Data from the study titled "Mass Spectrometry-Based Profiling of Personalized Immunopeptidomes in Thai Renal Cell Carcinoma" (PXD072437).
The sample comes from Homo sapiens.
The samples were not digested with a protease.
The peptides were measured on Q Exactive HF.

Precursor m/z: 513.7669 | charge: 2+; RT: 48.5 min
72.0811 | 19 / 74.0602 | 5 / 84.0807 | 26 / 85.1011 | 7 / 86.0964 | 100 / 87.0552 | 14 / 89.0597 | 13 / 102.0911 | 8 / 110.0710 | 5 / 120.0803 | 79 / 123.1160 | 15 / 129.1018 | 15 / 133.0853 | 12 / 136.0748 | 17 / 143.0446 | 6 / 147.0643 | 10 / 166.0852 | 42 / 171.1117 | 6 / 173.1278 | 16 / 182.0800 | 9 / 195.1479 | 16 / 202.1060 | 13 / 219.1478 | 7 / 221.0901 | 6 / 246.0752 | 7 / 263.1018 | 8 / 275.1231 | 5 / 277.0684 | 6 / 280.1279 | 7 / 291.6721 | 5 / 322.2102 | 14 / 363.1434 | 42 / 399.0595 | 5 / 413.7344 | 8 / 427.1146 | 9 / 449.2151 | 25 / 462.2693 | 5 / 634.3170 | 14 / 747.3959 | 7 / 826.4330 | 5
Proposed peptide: KSFVDGLNF - secure, 99%
Monoisotopic mass: 1025.5182 Da
Error: +1.0 ppm
Backbone bonds with an ion: 4 of 8
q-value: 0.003
Source protein: Protein Tob1 (TOB1, P50616)
Position in protein: 319-327
Species: Homo sapiens
Observed mass: 1025.519 Da
Order not shown by the fragments: K1-V4, D5-G6
Interpreted peaks: imm L/I at 86.0964; imm F at 120.0803; y1 at 166.0852; imm K-NH3 at 84.0807; imm V at 72.0811; imm N at 87.0552; b6 at 634.3170; y2-NH3 at 263.1018; y2 at 280.1279; b7 at 747.3959; internal-GL at 171.1117; b4 at 462.2693